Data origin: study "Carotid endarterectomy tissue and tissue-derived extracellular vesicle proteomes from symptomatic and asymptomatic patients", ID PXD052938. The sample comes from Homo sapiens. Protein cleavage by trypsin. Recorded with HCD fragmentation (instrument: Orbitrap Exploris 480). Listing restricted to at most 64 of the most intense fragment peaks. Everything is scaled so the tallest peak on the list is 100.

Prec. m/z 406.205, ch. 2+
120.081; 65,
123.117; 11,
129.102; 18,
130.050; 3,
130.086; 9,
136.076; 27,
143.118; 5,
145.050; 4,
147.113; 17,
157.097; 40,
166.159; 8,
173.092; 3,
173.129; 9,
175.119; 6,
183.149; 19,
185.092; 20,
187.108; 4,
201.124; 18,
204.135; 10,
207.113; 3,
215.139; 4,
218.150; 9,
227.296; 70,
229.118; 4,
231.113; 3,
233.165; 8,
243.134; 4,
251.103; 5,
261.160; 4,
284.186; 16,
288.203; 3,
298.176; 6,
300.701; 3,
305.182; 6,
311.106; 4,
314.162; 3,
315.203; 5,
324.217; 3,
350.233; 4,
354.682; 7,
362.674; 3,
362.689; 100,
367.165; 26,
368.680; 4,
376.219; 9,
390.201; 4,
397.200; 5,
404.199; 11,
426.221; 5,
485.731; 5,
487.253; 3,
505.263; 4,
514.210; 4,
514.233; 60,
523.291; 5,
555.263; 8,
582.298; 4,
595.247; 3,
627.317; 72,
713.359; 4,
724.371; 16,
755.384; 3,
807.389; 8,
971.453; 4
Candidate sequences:
* SPLFM[Dioxidation]GK, probability 90%
Matched intensity: 58%; Protein match: Alpha-1-antitrypsin (SERPINA1, P01009); Residues: 405-411; Precursor neutral mass: 810.395 Da; Order not fixed by the main ion series: none
Annotation:
120.081; 65 [imm. F],
123.117; 11 [none],
129.102; 18 [y(1)-H2O],
130.050; 3 [none],
130.086; 9 [y(1)-NH3],
136.076; 27 [none],
143.118; 5 [none],
145.050; 4 [none],
147.113; 17 [y(1)],
157.097; 40 [a(2)],
166.159; 8 [none],
173.092; 3 [none],
173.129; 9 [none],
175.119; 6 [none],
183.149; 19 [none],
185.092; 20 [b(2)],
187.108; 4 [y(2)-NH3],
201.124; 18 [none],
204.135; 10 [y(2)],
207.113; 3 [none],
215.139; 4 [none],
218.150; 9 [none],
227.296; 70 [none],
229.118; 4 [none],
231.113; 3 [none],
233.165; 8 [LF-CO internal],
243.134; 4 [none],
251.103; 5 [none],
261.160; 4 [LF internal],
284.186; 16 [none],
288.203; 3 [none],
298.176; 6 [b(3)],
300.701; 3 [none],
305.182; 6 [none],
311.106; 4 [FM[Dioxidation] internal],
314.162; 3 [y(5)^2],
315.203; 5 [none],
324.217; 3 [none],
350.233; 4 [none],
354.682; 7 [none],
362.674; 3 [none],
362.689; 100 [y(6)^2],
367.165; 26 [y(3)],
368.680; 4 [none],
376.219; 9 [none],
390.201; 4 [none],
397.200; 5 [prec-H2O^2],
404.199; 11 [none],
426.221; 5 [none],
485.731; 5 [none],
487.253; 3 [none],
505.263; 4 [none],
514.210; 4 [none],
514.233; 60 [y(4)],
523.291; 5 [none],
555.263; 8 [none],
582.298; 4 [none],
595.247; 3 [none],
627.317; 72 [y(5)],
713.359; 4 [none],
724.371; 16 [y(6)],
755.384; 3 [none],
807.389; 8 [none],
971.453; 4 [none]